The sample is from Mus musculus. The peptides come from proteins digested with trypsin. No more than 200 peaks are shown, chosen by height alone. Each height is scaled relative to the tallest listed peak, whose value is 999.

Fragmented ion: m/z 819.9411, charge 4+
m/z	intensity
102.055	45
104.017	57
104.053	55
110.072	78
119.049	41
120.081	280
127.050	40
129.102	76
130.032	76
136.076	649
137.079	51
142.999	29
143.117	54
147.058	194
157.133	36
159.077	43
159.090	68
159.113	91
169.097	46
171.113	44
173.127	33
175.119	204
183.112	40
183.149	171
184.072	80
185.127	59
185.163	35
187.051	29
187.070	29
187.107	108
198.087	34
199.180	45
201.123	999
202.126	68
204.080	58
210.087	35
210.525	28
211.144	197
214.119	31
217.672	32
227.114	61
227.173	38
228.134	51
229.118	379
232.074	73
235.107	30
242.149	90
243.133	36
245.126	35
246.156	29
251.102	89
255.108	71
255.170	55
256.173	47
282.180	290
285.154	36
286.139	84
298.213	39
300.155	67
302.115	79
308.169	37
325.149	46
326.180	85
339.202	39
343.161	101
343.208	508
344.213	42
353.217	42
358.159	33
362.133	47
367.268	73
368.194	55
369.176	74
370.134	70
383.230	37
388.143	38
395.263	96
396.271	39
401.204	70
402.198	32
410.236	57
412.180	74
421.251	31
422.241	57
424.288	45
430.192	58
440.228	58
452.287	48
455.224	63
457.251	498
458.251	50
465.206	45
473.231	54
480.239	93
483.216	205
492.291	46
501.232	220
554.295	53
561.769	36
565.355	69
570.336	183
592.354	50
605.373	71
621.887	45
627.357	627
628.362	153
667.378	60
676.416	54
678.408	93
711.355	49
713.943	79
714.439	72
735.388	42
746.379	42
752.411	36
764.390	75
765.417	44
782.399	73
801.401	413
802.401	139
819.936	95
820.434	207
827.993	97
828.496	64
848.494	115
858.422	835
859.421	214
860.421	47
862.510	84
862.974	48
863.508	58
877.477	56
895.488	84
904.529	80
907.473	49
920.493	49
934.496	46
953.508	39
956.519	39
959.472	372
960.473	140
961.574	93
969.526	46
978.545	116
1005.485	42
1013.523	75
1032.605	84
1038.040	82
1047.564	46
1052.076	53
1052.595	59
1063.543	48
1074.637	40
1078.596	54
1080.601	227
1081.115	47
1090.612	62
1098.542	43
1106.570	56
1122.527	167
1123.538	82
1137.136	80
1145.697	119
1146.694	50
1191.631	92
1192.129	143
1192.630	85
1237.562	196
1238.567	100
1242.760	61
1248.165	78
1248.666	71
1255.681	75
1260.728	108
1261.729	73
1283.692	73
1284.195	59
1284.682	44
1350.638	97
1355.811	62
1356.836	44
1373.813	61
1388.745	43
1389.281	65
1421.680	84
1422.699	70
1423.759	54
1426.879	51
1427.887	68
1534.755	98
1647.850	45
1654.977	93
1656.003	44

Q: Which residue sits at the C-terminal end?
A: Arginine, R.

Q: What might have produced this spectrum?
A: DLGGSAPLAIGLSVALGHLLAIDYTGC(pam)GINPAR
How sure: probable, 90%

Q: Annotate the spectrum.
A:
imm H 110.072
imm Y 136.076
imm Y iso1 137.079
int. LG-CO 143.117
int. LA-CO 157.133
int. SA 159.077
int. SV-CO 159.113
int. AP 169.097
int. LG 171.113
y1 175.119
int. PL-CO 183.149
int. LA 185.127
int. SV 187.107
int. LL-CO 199.180
a2 201.123
a2 iso1 202.126
int. GC(pam)-CO 204.080
int. PL 211.144
int. LL 227.173
int. IN 228.134
b2 229.118
int. GC(pam) 232.074
int. AIG 242.149
y2 246.156
int. APL 282.180
int. GIN 285.154
b3 286.139
int. LAI 298.213
int. AID 300.155
int. LGH 308.169
b4-H2O 325.149
y3-NH3 326.180
b4 343.161
y3 343.208
y3 iso1 344.213
int. APLA 353.217
int. PLAI 395.263
y7^2+ 401.204
a5 402.198
b5-H2O 412.180
b5 430.192
y4-NH3 440.228
int. PLAIG 452.287
y4 457.251
y4 iso1 458.251
a6 473.231
y9^2+ 480.239
b6-H2O 483.216
b6 501.232
y10^2+ 561.769
y5 570.336
y6 627.357
y6 iso1 628.362
b9-H2O 764.390
b9 782.399
y7 801.401
y7 iso1 802.401
prec^4+ 819.936
y8 858.422
y8 iso1 859.421
y8 iso2 860.421
b10-H2O 877.477
b10 895.488
b11-H2O 934.496
y9 959.472
y9 iso1 960.473
y19^2+ 1013.523
y21^2+ 1106.570
y10 1122.527
y10 iso1 1123.538
y23^2+ 1191.631
y23^2+ iso1 1192.129
y23^2+ iso2 1192.630
y11 1237.562
y11 iso1 1238.567
y24^2+ 1248.165
y24^2+ iso1 1248.666
y25^2+ 1283.692
y25^2+ iso1 1284.195
y12 1350.638
y27^2+ 1388.745
y13 1421.680
y14 1534.755
y15 1647.850

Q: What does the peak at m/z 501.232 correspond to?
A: m/z 501.232: b6, the first 6 residues (DLGGSA), charge 1+.

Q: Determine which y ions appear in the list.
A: y1, y2, y3, y4, y5, y6, y7, y8, y9, y10, y11, y12, y13, y14, y15, y19, y21, y23, y24, y25 and y27.

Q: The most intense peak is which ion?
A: The identity of the m/z 201.123 peak is a2: the first 2 residues (DL), charge 1+, minus CO.